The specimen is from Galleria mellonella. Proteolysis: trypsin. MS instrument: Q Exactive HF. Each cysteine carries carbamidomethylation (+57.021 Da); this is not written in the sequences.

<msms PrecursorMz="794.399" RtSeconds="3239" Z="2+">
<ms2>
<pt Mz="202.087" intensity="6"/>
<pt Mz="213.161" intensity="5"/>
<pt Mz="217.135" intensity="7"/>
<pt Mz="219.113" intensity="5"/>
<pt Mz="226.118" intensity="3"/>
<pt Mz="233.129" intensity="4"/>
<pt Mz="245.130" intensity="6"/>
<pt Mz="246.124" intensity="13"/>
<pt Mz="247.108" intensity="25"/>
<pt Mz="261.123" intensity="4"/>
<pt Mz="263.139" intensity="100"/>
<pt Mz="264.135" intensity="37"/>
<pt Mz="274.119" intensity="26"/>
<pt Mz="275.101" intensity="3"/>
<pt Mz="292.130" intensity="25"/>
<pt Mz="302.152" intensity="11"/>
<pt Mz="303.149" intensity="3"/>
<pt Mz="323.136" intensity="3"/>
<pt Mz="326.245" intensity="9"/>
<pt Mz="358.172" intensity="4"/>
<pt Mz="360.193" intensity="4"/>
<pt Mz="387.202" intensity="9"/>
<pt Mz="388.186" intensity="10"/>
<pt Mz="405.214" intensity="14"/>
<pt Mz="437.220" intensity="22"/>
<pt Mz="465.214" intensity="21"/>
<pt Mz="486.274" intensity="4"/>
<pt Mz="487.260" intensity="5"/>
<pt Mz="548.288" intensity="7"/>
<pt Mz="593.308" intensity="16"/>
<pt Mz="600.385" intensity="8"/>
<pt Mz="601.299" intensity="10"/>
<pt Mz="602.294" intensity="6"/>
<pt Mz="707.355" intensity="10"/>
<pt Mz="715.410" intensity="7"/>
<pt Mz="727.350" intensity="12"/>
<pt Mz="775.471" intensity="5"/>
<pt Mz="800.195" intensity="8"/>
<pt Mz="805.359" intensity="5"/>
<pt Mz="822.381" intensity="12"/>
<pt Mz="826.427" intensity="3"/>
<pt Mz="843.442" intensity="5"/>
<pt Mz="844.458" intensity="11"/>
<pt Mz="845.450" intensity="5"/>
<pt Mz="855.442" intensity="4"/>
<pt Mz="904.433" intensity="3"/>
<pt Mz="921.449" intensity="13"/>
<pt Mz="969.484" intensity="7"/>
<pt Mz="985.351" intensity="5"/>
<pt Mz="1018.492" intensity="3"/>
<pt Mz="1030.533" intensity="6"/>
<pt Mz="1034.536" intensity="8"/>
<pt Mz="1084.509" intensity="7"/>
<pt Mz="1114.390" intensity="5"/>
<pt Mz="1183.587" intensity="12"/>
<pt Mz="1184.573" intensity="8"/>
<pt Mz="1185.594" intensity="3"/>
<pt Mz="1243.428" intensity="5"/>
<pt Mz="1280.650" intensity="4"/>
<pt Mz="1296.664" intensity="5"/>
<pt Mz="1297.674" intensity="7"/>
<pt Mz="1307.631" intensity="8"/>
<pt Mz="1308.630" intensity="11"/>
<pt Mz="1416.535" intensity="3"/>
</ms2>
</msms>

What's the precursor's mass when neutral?
1586.783 Da, found by subtracting 1.00728 from the m/z and multiplying the difference by 2.

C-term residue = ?
Phenylalanine, written F.

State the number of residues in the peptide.
It contains 13 residues.

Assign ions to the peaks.
| m/z | ion |
|---|---|
| 263.139 | y2+ |
| 727.350 | y6+ |
| 855.442 | y7+ |
| 969.484 | y8+ |
| 1084.509 | y9+ |
| 1183.587 | y10+ |
| 1296.664 | y11+ |
| 292.130 | b2+ |
| 405.214 | b3+ |
| 245.130 | y2-H2O+ |
| 465.214 | y4-H2O+ |
| 274.119 | b2-H2O+ |
| 275.101 | b2-NH3+ |
| 387.202 | b3-H2O+ |
| 388.186 | b3-NH3+ |
| 486.274 | b4-H2O+ |
| 487.260 | b4-NH3+ |
| 601.299 | b5-H2O+ |
| 843.442 | b7-H2O+ |
| 1308.630 | b11-NH3+ |
| 264.135 | a2+ |
| 213.161 | int IV |
| 233.129 | int YP-CO |
| 261.123 | int YP |
| 302.152 | int PFG |
| 358.172 | int DNK |
| 1297.674 | y11+ iso1 |

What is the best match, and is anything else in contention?
* QYIVDNKPFGYPF - almost certain

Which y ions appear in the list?
y2, y6, y7, y8, y9, y10 and y11.

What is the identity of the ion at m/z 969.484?
The ion at m/z 969.484 is y8+, corresponding to the last 8 residues (NKPFGYPF), charge 1+.